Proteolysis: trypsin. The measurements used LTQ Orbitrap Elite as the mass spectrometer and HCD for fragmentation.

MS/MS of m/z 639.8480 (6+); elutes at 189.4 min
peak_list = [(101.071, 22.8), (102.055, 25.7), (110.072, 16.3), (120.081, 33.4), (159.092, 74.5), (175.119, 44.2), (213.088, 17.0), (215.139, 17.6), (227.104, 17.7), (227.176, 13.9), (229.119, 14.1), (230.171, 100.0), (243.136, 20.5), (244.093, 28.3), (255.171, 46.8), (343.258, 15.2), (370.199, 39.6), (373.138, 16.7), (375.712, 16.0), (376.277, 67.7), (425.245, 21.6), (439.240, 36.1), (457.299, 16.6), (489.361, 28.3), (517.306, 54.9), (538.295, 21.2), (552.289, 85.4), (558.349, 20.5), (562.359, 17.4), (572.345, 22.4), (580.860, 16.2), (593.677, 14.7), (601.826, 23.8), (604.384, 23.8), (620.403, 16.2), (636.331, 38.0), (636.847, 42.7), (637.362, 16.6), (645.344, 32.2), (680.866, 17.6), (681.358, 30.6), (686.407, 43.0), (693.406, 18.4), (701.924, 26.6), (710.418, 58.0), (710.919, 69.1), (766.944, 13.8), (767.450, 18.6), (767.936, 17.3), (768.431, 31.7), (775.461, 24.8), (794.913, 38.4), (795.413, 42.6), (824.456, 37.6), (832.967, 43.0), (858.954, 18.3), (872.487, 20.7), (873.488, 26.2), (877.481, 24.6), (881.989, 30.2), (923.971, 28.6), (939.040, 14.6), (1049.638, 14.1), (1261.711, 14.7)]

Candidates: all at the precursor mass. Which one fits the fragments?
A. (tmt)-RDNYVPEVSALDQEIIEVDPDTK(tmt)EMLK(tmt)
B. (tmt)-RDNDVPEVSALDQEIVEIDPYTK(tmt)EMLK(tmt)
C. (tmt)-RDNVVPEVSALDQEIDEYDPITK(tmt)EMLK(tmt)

A.

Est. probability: 99%
Labelled peaks: 101.071 -> immonium Q, 102.055 -> immonium E, 230.171 -> whole tag, 373.138 -> int(DQE), 376.277 -> y1, 439.240 -> b5++, 489.361 -> y2, 552.289 -> b7++, 601.826 -> b8++, 604.384 -> y6++, 620.403 -> y3, 636.331 -> b9-H2O++, 636.847 -> precursor-H2O^6, 645.344 -> b9++, 680.866 -> b10++, 710.418 -> y8++, 710.919 -> y8++ 13C, 767.936 -> y9++, 768.431 -> y9++ 13C, 794.913 -> b12++, 795.413 -> b12++ 13C, 858.954 -> b13++, 873.488 -> y11-NH3++, 877.481 -> b5, 881.989 -> y11++